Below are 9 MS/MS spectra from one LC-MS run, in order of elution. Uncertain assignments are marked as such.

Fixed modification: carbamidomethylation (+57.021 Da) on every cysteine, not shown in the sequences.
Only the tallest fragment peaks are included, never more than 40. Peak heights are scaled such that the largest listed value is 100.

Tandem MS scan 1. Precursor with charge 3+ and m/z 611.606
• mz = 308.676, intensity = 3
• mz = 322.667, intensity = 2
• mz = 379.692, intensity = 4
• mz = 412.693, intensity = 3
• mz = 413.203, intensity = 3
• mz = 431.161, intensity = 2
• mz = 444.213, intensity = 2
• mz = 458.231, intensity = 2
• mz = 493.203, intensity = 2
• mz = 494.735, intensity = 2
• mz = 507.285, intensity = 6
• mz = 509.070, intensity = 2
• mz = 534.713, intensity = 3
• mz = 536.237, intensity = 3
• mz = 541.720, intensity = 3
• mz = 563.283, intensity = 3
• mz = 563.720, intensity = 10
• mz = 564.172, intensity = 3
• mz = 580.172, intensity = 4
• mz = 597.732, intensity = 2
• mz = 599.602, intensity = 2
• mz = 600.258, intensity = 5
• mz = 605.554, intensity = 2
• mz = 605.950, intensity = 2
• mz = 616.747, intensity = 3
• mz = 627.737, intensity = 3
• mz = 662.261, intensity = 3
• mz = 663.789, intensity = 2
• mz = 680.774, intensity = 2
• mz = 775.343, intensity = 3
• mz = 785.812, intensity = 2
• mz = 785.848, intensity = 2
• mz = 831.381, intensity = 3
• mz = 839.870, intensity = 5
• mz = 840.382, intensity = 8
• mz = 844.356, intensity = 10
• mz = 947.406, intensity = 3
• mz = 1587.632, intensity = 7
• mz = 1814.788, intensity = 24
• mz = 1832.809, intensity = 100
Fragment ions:
| m/z | ion |
|---|---|
| 663.79 | y10^2 |
| 322.67 | b5^2 |
| 379.69 | b6^2 |
| 444.21 | b7^2 |
| 494.74 | b8^2 |
| 1587.63 | b12 |
| 775.34 | y12-18^2 |
| 839.87 | y13-17^2 |
| 785.81 | b12-17^2 |
| 1832.81 | precursor |
Ranking:
1. HQQLHNETY(ph)QNNVK, 0.90
Source protein: Zinc finger protein 770 (ZNF770, Q6IQ21)
Residues the ladder does not order: H1-L4, Y9-N12, V13-K14

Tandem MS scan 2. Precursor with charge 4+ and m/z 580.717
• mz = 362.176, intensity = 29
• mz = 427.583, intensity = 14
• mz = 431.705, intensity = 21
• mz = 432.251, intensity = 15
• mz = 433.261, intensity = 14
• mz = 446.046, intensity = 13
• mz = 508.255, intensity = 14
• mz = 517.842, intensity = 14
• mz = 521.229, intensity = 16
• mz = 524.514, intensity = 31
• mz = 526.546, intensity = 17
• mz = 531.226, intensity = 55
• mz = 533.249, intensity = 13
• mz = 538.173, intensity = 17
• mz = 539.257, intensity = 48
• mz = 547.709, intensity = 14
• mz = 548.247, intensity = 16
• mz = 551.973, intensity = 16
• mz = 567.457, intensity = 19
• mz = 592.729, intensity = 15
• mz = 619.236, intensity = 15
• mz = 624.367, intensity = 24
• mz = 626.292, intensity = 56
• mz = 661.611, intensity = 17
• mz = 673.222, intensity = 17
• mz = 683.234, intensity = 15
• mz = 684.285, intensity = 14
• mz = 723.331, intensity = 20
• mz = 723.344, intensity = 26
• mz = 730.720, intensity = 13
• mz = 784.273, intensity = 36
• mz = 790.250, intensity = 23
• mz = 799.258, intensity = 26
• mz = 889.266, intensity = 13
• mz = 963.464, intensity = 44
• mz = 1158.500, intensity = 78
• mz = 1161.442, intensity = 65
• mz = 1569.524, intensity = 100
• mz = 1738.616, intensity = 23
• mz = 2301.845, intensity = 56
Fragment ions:
| m/z | ion |
|---|---|
| 539.26 | y5 |
| 626.29 | y6 |
| 723.34 | y7 |
| 362.18 | y7^2 |
| 673.22 | b10^2 |
| 730.72 | b11^2 |
| 799.26 | b12^2 |
| 790.25 | b12-18^2 |
Ranking:
1. DGY(ph)GRDRDY(ph)SDHPSGGSYR, 0.85
2. anything else, 0.15
Residues the ladder does not order: D1-S10, G15-R19

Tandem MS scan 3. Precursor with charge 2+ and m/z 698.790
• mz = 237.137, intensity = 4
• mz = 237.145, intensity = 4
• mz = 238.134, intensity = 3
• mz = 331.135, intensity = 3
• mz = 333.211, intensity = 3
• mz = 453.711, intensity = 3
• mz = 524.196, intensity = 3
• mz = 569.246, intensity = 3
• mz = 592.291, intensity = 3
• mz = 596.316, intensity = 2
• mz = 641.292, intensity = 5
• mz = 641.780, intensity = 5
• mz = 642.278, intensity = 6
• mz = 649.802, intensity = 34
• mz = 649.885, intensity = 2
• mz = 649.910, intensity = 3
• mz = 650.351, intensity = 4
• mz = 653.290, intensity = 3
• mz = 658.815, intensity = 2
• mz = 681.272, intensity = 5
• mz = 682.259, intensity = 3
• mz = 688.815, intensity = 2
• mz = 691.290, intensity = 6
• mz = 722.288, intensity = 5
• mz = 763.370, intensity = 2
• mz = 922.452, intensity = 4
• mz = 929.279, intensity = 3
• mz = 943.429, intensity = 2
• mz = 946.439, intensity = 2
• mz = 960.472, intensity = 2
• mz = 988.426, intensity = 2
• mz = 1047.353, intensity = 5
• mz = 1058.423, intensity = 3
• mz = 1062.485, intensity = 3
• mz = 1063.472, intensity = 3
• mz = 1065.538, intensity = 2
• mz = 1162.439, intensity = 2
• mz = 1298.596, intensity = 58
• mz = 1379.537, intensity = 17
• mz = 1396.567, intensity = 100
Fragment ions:
| m/z | ion |
|---|---|
| 722.29 | y6 |
| 1047.35 | y9 |
| 237.14 | b2 |
| 929.28 | y8-17 |
| 763.37 | b8-98 |
| 649.80 | precursor-98^2 |
| 1396.57 | precursor |
Ranking:
1. HVLTGS(ph)ADNSCR, 0.65
2. HVLT(ph)GSADNSCR, 0.20
These differ only in where the modification sits.
Source protein: Eukaryotic translation initiation factor 3 subunit I (EIF3I, Q13347)

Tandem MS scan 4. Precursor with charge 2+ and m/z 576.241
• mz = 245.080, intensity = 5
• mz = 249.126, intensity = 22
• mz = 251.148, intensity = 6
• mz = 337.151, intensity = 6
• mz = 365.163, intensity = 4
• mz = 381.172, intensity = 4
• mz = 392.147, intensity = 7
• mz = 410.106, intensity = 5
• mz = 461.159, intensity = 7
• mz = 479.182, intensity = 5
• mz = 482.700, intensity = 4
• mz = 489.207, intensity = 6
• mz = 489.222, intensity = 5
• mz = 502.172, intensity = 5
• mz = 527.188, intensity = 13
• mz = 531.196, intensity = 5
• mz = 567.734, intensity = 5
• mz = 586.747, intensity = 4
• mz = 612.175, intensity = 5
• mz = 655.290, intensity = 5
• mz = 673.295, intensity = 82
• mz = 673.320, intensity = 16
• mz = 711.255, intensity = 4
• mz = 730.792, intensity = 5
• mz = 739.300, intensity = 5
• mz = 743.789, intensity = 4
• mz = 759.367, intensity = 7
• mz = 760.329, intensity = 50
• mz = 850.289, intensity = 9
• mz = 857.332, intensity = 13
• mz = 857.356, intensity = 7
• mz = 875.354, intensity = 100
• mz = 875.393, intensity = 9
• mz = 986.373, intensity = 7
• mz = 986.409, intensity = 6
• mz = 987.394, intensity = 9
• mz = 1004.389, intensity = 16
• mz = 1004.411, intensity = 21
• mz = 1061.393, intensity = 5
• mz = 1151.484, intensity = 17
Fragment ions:
| m/z | ion |
|---|---|
| 489.21 | y3 |
| 673.30 | y5 |
| 337.15 | y5^2 |
| 760.33 | y6 |
| 875.35 | y7 |
| 1004.39 | y8 |
| 392.15 | b3 |
| 479.18 | b4 |
| 655.29 | y5-18 |
| 857.33 | y7-18 |
| 986.37 | y8-18 |
| 461.16 | b4-18 |
| 249.13 | a2 |
| 567.73 | precursor-17^2 |
| 527.19 | int(PSY(ph)V) |
Ranking:
1. FEDSPSY(ph)VK, 0.99
Source protein: SWI/SNF-related matrix-associated actin-dependent regulator of chromatin subfamily A member 5 (SMARCA5, O60264)
Residues the ladder does not order: P5-S6, Y7-K9

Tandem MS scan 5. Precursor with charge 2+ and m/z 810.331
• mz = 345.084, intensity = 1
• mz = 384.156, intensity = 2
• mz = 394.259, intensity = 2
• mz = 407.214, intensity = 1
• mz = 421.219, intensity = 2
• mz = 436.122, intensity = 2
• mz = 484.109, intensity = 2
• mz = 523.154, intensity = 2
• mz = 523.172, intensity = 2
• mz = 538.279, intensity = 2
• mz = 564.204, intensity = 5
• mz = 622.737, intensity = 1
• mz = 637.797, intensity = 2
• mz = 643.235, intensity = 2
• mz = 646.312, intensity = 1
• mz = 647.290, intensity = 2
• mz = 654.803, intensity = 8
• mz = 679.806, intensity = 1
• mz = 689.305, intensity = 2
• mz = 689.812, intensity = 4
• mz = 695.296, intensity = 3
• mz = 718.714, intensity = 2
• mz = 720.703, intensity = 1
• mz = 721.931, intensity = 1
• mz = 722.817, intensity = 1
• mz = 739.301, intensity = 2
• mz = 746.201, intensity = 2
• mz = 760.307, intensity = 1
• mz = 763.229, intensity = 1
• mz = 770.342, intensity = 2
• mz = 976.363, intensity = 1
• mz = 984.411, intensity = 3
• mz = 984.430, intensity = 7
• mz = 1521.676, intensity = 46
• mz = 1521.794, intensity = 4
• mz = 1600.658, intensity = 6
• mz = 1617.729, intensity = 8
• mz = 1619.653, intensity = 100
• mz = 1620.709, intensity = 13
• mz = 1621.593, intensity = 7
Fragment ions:
| m/z | ion |
|---|---|
| 564.20 | y4 |
| 984.41 | y8 |
| 654.80 | y11^2 |
| 523.15 | b5 |
| 689.31 | y12-98^2 |
| 1619.65 | precursor |
Ranking:
1. SGS(ph)PNLPHSVS(ph)SYK, 0.30
2. SGS(ph)PNLPHSVSS(ph)YK, 0.25
3. SGS(ph)PNLPHSVSSY(ph)K, 0.10
4. S(ph)GSPNLPHSVSS(ph)YK, 0.05
5. anything else, 0.30
These differ only in where the modification sits.

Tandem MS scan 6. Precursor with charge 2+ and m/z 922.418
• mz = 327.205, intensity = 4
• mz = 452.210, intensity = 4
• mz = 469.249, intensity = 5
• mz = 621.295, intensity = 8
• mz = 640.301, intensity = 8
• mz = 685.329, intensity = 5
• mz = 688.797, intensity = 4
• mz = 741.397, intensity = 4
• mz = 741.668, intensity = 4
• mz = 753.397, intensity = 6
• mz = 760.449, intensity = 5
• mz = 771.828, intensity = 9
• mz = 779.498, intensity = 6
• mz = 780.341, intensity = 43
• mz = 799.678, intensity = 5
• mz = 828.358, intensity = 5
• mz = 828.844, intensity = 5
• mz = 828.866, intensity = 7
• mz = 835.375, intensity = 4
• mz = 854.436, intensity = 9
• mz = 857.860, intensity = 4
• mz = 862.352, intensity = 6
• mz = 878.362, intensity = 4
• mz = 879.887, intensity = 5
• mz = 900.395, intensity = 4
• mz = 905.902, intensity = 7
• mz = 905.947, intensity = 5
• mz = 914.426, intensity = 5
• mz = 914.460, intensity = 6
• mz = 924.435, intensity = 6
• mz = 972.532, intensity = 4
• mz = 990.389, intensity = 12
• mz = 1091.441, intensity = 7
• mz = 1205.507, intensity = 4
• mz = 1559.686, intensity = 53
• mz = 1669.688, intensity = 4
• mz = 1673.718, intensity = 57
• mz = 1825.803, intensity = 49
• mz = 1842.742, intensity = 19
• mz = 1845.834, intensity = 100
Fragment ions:
| m/z | ion |
|---|---|
| 990.39 | y7 |
| 1091.44 | y8 |
| 1559.69 | y13 |
| 780.34 | y13^2 |
| 1673.72 | y14 |
| 469.25 | b5 |
| 640.30 | b7 |
| 753.40 | b8 |
| 854.44 | b9 |
| 1669.69 | b15 |
| 771.83 | y13-17^2 |
| 828.36 | y14-18^2 |
| 828.84 | y14-17^2 |
| 452.21 | b5-17 |
| 828.87 | y14-18^2+i |
Ranking:
1. VANPSGNLTETY(ph)VQDR, 0.60
2. VANPSGNLTET(ph)YVQDR, 0.30
These differ only in where the modification sits.
Source protein: Filamin-A (FLNA, P21333)

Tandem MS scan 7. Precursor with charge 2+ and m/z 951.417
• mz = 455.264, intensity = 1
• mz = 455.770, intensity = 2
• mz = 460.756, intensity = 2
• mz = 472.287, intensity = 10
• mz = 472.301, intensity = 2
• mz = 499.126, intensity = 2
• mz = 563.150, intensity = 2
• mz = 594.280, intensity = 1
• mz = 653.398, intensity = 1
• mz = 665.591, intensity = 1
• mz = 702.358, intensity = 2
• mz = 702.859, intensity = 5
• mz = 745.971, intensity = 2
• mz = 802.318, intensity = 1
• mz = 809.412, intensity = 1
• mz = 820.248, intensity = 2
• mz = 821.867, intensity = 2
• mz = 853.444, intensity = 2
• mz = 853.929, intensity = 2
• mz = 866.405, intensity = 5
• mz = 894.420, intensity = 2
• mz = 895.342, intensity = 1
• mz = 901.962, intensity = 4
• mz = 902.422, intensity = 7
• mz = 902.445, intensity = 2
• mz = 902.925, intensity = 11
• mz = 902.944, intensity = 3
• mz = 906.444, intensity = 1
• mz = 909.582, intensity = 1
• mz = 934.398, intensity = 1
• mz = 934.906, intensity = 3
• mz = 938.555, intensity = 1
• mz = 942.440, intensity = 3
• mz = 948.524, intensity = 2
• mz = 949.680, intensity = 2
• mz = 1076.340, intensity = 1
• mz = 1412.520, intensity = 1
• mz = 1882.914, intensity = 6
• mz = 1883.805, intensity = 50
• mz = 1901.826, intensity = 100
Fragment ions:
| m/z | ion |
|---|---|
| 472.29 | y4 |
| 702.36 | y12^2 |
| 499.13 | b4 |
| 1076.34 | b9 |
| 455.26 | y4-17 |
| 1412.52 | b12-18 |
| 902.42 | precursor-98^2 |
| 1901.83 | precursor |
| 902.93 | precursor-98^2+i |
Ranking:
1. EMGT(ph)PLADT(ph)PTRPVTR, 0.70
2. EMGT(ph)PLADTPT(ph)RPVTR, 0.20
These differ only in where the modification sits.
Source protein: Dihydropyrimidinase-related protein 5 (DPYSL5, Q9BPU6)

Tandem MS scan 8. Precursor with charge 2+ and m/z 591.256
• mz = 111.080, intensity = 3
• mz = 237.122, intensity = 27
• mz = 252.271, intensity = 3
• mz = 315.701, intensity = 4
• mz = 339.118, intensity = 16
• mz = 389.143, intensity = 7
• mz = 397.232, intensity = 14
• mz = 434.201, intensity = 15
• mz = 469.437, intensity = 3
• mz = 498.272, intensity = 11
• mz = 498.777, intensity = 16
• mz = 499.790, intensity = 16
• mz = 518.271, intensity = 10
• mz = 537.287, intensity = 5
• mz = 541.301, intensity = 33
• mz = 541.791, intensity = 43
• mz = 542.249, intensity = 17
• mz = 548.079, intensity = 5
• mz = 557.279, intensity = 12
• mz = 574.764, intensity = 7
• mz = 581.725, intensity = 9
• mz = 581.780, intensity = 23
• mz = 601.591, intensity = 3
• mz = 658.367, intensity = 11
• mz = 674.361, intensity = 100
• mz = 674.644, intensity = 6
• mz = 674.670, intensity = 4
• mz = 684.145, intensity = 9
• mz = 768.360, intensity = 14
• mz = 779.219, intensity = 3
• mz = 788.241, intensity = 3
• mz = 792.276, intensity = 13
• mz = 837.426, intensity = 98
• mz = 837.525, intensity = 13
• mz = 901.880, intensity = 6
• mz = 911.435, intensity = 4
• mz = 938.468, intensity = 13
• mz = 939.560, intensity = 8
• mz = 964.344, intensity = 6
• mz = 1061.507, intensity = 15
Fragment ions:
| m/z | ion |
|---|---|
| 518.27 | y4 |
| 674.36 | y6 |
| 837.43 | y7 |
| 938.47 | y8 |
| 434.20 | int(YGVN) |
Ranking:
1. Y(ph)TYGVNAWK, 0.98
Source protein: Zinc finger MYM-type protein 2 (ZMYM2, Q9UBW7)
Residues the ladder does not order: G4-V5, N6-K9

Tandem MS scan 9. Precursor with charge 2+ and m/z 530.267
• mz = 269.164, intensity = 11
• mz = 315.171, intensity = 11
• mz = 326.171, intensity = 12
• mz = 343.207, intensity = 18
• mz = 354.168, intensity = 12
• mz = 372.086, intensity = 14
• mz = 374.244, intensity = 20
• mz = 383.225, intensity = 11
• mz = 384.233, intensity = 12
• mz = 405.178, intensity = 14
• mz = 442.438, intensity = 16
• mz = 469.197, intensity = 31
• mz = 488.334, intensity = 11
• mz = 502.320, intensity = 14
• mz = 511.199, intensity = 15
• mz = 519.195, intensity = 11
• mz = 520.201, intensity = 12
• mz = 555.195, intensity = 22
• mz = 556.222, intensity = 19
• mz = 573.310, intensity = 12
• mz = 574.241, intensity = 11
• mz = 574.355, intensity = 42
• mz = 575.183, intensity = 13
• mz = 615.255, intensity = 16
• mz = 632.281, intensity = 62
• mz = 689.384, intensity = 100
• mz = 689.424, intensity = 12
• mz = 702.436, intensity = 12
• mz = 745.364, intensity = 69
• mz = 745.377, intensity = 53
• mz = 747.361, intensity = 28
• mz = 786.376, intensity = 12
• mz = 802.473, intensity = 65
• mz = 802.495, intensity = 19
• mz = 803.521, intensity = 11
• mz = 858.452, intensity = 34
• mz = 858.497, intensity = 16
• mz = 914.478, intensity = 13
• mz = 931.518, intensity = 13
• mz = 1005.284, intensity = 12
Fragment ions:
| m/z | ion |
|---|---|
| 519.20 | y3 |
| 632.28 | y4 |
| 745.36 | y5 |
| 858.45 | y6 |
| 315.17 | b3 |
| 615.26 | y4-17 |
Ranking:
1. NSIILTY(ph)R, 0.98
Source protein: Cleavage and polyadenylation specificity factor subunit 2 (CPSF2, Q9P2I0)
Residues the ladder does not order: N1-S2, T6-R8

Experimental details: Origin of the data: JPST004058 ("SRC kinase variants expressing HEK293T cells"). Taxon: Homo sapiens. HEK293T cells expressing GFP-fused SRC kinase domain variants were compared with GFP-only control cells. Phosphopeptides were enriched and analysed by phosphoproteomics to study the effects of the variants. Sample conditions: strain: HEK293T; material: cell lysate; extract: TiO2 phosphopeptide enrichment. Proteins were digested with trypsin.